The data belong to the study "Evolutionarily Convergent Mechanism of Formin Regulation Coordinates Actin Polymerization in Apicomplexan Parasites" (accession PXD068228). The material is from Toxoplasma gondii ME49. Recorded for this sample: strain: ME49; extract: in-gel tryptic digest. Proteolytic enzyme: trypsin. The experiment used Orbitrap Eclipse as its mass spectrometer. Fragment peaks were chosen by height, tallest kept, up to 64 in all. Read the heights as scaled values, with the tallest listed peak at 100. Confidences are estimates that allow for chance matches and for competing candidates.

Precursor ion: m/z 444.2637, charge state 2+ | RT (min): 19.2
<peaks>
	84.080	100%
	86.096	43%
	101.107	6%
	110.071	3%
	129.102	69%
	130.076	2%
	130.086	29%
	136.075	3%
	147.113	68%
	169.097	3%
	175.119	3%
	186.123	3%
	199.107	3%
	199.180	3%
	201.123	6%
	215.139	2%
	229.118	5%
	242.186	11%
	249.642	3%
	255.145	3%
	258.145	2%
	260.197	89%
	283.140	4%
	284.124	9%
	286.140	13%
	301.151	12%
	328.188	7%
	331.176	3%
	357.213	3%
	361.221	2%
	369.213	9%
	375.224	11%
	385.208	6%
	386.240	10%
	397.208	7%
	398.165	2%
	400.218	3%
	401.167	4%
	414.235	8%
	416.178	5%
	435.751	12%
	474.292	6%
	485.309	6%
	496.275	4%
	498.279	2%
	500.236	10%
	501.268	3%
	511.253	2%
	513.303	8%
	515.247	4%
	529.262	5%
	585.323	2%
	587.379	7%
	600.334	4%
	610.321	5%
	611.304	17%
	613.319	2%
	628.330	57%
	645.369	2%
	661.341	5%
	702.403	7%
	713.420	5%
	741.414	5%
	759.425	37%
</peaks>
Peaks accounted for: 84.08: imm K-NH3; 86.10: imm L/I; 101.11: a1; 129.10: y1-H2O; 130.09: y1-NH3; 147.11: y1; 169.10: b2-NH3; 186.12: b2; 258.15: y2-H2O; 328.19: internal-VDL; 357.21: y3-H2O; 375.22: y3; 385.21: internal-GVDL; 400.22: b4; 435.75: parent-NH3²⁺; 485.31: a5; 496.28: b5-NH3; 513.30: b5; 585.32: y5-H2O; 702.40: y6; 713.42: a7; 741.41: b7; 759.43: y7
Peptide call: KGVDLVEK (favoured); else KGDVLVEK (outside chance)
These differ by one swap of neighbours.
Precursor neutral mass: 886.513 Da